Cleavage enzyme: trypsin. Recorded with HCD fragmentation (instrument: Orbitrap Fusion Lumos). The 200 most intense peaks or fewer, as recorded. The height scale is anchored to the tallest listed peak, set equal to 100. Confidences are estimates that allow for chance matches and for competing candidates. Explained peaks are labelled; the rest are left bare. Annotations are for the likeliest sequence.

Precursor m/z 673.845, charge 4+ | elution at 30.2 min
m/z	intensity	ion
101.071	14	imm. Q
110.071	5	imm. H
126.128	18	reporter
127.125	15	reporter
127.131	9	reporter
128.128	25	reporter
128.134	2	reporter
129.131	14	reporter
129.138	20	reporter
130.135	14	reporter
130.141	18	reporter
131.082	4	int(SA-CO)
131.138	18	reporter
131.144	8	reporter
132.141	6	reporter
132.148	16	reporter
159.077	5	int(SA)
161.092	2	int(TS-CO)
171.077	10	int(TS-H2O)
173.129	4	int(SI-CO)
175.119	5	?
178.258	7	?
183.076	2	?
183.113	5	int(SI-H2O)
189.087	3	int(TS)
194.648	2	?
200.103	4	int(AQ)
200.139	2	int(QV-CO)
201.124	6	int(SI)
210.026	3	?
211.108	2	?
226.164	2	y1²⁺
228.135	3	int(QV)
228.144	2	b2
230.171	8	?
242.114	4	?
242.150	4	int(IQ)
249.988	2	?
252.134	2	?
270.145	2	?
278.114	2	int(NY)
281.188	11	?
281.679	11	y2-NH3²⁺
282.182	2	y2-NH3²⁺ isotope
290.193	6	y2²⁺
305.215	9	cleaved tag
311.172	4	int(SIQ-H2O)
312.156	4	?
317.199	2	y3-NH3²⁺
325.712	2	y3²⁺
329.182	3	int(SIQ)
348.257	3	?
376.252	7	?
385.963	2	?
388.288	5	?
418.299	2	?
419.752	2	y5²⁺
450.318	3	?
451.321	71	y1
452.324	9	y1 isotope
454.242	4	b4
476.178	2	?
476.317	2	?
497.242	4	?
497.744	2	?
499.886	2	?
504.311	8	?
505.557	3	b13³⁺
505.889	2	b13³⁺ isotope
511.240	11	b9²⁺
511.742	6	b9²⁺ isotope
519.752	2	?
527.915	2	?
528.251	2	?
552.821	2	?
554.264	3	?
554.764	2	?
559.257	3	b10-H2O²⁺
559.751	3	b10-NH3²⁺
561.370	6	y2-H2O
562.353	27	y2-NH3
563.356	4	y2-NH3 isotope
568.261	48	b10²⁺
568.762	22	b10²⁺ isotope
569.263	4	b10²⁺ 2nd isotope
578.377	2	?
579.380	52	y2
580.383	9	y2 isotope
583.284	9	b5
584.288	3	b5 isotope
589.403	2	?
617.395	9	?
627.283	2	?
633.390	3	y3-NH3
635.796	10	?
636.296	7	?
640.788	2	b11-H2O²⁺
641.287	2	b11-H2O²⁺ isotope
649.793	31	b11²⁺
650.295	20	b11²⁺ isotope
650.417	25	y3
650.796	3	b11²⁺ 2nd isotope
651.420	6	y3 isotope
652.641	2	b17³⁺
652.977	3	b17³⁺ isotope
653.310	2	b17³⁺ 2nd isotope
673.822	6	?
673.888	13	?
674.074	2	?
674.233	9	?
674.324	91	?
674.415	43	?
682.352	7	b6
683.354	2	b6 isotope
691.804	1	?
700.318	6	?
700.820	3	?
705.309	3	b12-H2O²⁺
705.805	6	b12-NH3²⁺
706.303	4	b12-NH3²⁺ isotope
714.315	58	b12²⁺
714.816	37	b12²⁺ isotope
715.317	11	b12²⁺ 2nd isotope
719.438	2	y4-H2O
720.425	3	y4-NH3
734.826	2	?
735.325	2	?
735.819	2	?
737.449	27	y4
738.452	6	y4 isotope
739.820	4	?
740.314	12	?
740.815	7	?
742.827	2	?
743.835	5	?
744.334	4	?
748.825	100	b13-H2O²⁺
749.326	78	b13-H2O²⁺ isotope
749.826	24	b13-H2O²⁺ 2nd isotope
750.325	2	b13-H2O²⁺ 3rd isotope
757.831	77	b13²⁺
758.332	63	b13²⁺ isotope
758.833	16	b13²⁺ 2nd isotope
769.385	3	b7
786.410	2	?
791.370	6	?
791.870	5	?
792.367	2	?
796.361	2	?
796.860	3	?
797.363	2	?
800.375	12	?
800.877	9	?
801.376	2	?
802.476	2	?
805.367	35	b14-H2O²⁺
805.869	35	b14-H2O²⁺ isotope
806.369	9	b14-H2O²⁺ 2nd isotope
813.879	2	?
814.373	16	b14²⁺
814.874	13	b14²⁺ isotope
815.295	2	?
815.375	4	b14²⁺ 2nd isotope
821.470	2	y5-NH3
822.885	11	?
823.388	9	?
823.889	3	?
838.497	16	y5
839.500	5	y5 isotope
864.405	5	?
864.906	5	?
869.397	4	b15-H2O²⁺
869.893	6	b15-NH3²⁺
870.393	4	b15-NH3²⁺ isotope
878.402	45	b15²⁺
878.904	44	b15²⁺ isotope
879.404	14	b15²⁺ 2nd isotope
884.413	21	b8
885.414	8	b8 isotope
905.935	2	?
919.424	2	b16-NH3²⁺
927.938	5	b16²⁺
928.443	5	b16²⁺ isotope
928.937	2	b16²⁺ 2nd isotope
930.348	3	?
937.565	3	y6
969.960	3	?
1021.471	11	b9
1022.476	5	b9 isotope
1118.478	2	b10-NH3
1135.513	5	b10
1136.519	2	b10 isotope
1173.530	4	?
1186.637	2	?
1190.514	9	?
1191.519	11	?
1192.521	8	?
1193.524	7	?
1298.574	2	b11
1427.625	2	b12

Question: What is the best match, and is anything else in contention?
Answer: RAPEEVSDHNYESIQVTSAQK[TMTpro] (confidence 99%)

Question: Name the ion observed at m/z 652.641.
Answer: You are looking at b17³⁺ at m/z 652.641, which corresponds to the first 17 residues (RAPEEVSDHNYESIQVT), charge 3+.